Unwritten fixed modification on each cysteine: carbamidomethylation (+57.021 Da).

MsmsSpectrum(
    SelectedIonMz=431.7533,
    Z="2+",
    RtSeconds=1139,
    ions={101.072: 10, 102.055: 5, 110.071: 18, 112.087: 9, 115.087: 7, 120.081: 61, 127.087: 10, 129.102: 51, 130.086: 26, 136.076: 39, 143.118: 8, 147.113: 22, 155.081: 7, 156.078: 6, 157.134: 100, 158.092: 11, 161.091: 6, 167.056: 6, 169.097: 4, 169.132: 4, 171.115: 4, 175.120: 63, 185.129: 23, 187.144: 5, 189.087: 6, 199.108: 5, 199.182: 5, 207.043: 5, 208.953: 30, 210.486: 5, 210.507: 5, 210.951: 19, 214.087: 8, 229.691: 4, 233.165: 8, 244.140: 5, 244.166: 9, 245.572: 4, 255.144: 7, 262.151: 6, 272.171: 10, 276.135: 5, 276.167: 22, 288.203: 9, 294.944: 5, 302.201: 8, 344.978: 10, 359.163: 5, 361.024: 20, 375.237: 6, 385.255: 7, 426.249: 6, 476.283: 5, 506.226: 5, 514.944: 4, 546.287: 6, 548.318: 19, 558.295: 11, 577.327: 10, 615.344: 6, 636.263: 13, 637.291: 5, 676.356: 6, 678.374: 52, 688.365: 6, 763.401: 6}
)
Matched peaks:
112.087	R-NH3 immonium
157.134	a2+
158.092	y1-NH3+
175.120	y1+
185.129	b2+
288.203	y2+
375.237	y3+
476.283	y4+
577.327	y5+
678.374	y6+
Top candidate: AITTTSLR
Chance of being right: 0.99
PTMs: none; Elemental formula: C36H67N11O13; Theoretical neutral mass: 861.4920 Da; Mass error: +0.1 ppm; Protein: ENTH domain-containing protein (PTTT1_LOCUS24079, A0A8J9S9L4); Protein positions: 411-418; Protein's organism: Phaeodactylum tricornutum; Order not shown by the fragments: A1-I2

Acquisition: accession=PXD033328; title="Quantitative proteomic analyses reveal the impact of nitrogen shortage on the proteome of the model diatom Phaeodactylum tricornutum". The sample was sourced from Phaeodactylum tricornutum. Sample conditions: strain: Pt1 CCMP2561; material: cells; time: 7 days. The proteins underwent trypsin digestion. Spectra from Q Exactive HF, fragmentation method HCD.